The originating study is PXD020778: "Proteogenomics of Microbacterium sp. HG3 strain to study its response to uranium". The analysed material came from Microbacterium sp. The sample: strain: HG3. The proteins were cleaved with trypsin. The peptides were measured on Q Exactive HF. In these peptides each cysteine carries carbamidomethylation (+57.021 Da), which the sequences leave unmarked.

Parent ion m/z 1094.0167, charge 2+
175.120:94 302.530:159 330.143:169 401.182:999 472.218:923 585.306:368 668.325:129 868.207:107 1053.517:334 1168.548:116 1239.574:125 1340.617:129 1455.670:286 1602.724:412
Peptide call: [Gln->pyro-Glu]-QAFAALFDTADQKEGMSAFR (confident)
Mods: cyclisation to pyroglutamate on the N-terminus
Calculated mass: 2186.0103 Da
Precursor mass error: +3.9 ppm
Share of listed intensity explained: 94%
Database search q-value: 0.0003
Neutral mass: 2186.019 Da
Stretches of unproven order: Q1-F3, Q12-E14, G15-F19
Fragment assignments:
ion	m/z
y1	175.12
y6	668.33
y9	1053.52
y10	1168.55
y11	1239.57
y12	1340.62
y13	1455.67
y14	1602.72
b3	330.14
b4	401.18
b5	472.22
b6	585.31